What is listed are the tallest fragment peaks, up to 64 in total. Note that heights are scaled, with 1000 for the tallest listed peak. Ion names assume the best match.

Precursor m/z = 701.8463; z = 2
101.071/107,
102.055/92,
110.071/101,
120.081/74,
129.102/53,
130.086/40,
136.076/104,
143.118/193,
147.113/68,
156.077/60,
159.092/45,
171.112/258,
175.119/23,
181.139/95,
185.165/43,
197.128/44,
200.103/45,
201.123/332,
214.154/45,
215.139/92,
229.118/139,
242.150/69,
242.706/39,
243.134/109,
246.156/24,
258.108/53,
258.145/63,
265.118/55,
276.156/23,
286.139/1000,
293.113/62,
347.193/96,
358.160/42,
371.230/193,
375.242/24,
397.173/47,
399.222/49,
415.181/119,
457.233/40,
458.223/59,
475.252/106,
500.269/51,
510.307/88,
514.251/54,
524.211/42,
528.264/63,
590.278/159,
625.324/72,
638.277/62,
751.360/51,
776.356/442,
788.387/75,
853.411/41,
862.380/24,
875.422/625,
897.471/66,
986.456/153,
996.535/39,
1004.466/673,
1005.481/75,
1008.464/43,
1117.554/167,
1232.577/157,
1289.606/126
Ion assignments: y1+ +K = 147.113, y2+ +E = 276.156, y3+ +A = 347.193, y4+ +Q = 475.252, y5+ +D = 590.278, y6+ +W = 776.356, y7+ +V = 875.422, y8+ +E = 1004.466, y9+ +I = 1117.554, y10+ +D = 1232.577, y11+ +G = 1289.606, b2+ +LG = 171.112, b3+ +D = 286.139, b4+ +I = 399.222, b5+ +E = 528.264, y1-H2O+ = 129.102, y1-NH3+ = 130.086, y4-H2O+ = 457.233, y4-NH3+ = 458.223, y8-H2O+ = 986.456, a2+ = 143.118, a3+ = 258.145, a4+ = 371.230, a5+ = 500.269, int. QA = 200.103, int. DI-CO = 201.123, int. IE-CO = 215.139, int. DI = 229.118, int. IE = 243.134, int. DIE = 358.160, int. GDIE = 415.181, immonium Q = 101.071, immonium E = 102.055, immonium W = 159.092
Best candidate: LGDIEVWDQAEK
Confidence: high
Chemical formula: C62H95N15O22
Calculated mass: 1401.6776 Da
Matched intensity: 78%
Bonds covered: 11 of 11
Protein match: Threonine--tRNA ligase 1, cytoplasmic (TARS1, P26639)
Residues: 506-517
Organism: Homo sapiens
Neutral mass: 1401.678 Da
Order not fixed by the main ion series: none

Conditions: The origin of the sample is Homo sapiens. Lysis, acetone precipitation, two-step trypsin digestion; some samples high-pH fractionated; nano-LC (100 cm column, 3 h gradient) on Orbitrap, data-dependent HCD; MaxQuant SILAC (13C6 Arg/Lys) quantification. The sample: strain: HCA2-hTert; material: primary fibroblasts; genotype: ATG7 knockout; treatment: heavy SILAC labeling (13C6 Arg, 13C6 Lys); time: 2 days of labeling; medium: SILAC MEM with 15% dialyzed FBS; setting: confluent quiescent culture. MS2 fragmentation method: HCD.